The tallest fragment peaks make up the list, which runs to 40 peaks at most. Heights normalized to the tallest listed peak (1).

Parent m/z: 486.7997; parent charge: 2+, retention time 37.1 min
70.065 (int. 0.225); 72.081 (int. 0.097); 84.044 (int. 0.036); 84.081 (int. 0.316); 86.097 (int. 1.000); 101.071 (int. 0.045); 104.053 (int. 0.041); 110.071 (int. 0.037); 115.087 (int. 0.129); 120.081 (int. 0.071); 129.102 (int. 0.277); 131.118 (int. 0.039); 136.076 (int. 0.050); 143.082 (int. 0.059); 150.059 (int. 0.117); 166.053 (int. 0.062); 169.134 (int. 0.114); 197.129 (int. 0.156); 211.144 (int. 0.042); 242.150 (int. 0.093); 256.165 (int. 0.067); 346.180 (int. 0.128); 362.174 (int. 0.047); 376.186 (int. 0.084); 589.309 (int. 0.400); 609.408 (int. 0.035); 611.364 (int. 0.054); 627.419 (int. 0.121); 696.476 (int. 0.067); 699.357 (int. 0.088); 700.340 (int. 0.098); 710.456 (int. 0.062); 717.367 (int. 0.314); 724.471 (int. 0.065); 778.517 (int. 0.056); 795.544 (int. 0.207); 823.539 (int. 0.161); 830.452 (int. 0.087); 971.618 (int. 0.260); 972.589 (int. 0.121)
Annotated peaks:
150.059 y1
346.180 y3
627.419 b6
724.471 b7
823.539 b8
609.408 b6-H2O
696.476 a7
795.544 a8
972.589 parent
70.065 imm(P)
72.081 imm(V)
84.081 imm(K-NH3)
86.097 imm(L/I)
104.053 imm(M)
Putative peptide: KASKVIPVM [90%]
Modifications: none | Formula: C44H81N11O11S | Calculated mass: 971.5838 Da | Cleavages seen: 3 of 8 | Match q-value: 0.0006 | Protein match: Adenosine 3'-phospho 5'-phosphosulfate transporter 1 (SLC35B2, Q8TB61) | Residues: 216-224 | Organism: Homo sapiens | Measured neutral mass: 971.585 Da | Order not shown by the fragments: K1-I6

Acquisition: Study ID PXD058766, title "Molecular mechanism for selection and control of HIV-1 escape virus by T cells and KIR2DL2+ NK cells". The study covers Homo sapiens and Human immunodeficiency virus 1. Experimental condition: strain: CD4.221-C*12:02; material: B lymphoblastoid cells; treatment: HIV-1 NL4-3 PolV472A infection; genotype: virus Pol V472A mutant; time: 3 days post infection; extract: HLA class I peptides (W6/32 immunoprecipitation); fraction: odd fraction pool. Take into account that no protease digestion was applied to these peptides. Instrument = Q Exactive HF.